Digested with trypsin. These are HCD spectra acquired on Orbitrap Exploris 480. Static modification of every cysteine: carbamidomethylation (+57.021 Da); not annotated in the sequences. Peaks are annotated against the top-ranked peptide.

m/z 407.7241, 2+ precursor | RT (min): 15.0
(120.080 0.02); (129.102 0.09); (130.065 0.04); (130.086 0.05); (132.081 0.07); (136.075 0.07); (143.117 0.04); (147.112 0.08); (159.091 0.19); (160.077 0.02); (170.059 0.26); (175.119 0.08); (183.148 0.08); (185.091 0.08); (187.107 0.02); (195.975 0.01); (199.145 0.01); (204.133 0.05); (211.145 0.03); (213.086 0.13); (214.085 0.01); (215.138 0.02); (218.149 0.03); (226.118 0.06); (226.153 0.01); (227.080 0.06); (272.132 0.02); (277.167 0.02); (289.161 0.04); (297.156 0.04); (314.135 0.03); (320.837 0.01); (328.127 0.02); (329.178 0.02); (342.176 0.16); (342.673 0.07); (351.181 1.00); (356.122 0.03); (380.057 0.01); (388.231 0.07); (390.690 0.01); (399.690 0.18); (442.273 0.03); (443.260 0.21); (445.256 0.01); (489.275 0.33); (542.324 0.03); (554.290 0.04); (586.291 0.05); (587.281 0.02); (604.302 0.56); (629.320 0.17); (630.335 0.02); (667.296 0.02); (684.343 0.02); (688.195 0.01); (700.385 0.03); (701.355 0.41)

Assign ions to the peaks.
175.119 -> y1+ +R | 289.161 -> y2+ +N | 388.231 -> y3+ +V | 489.275 -> y4+ +T | 604.302 -> y5+ +D | 701.355 -> y6+ +P | 351.181 -> y6++ | 211.145 -> b2+ +LP | 272.132 -> y2-NH3+ | 586.291 -> y5-H2O+ | 587.281 -> y5-NH3+ | 342.176 -> y6-H2O++ | 342.673 -> y6-NH3++ | 183.148 -> a2+ | 185.091 -> internal-PD-CO | 213.086 -> internal-PD | 314.135 -> internal-PDT

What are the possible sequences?
LPDTVNR
P(correct): 99%

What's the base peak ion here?
For m/z 351.181, the assignment is y6++: the last 6 residues (PDTVNR), charge 2+.